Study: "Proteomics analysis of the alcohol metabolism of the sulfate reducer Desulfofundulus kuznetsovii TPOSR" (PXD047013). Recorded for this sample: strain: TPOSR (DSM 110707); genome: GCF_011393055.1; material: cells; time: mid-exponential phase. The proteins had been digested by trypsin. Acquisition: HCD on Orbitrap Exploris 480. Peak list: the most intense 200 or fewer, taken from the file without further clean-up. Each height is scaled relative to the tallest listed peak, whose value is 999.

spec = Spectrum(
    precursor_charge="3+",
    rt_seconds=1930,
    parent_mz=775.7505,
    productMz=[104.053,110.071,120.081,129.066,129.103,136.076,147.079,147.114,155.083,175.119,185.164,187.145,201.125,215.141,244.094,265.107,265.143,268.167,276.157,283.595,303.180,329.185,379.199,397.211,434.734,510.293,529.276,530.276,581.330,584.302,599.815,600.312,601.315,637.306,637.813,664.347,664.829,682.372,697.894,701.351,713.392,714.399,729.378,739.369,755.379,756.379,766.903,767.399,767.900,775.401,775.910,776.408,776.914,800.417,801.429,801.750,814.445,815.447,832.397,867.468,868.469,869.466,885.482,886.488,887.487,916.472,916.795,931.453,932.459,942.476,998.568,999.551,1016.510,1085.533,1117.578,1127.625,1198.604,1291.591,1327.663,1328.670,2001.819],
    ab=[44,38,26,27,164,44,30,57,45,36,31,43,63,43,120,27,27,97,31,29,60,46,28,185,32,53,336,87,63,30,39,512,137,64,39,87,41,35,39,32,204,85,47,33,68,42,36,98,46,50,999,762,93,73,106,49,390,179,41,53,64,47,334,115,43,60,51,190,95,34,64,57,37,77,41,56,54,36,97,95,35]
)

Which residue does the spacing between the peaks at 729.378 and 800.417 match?
Peak-to-peak difference 71.039; matches alanine (A), residue mass 71.037.

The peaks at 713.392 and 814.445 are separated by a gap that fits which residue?
For a gap of 101.053, the match is threonine (T), with residue mass 101.048.

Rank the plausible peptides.
  VSKDLGEAMPGLEIATIAPEQR, 99%

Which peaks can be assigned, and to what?
mz,ion
600.312,y5
814.445,y7
529.276,y4
885.482,y8
713.392,y6
931.453,b9
397.211,internal PGLE
815.447,y7 isotope
601.315,y5 isotope
886.488,y8 isotope
1327.663,b13
268.167,internal PGL
1328.670,b13 isotope
932.459,b9 isotope
664.347,b13 2+
530.276,y4 isotope
714.399,y6 isotope
1085.533,b11
800.417,b8
868.469,y8-NH3
998.568,y9
581.330,internal PGLEIA
303.180,y2
1127.625,y10
1198.604,b12
510.293,internal PGLEI
867.468,y8-H2O
869.466,y8-NH3 isotope
729.378,b7
155.083,internal PG
104.053,immonium M
887.487,y8 2nd isotope
215.141,internal TI
187.145,internal TI-CO
697.894,y13 2+
599.815,b12 2+
175.119,y1
434.734,y8-NH3 2+
265.143,y4 2+

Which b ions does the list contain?
b7, b8, b9, b11, b12 and b13.

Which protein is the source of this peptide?
Pyridoxal 5'-phosphate synthase subunit PdxS (pdxS, A0A6N7IUA0, Desulfofundulus thermobenzoicus), residues 267 to 288 (not unique: other genes encoding it, 1).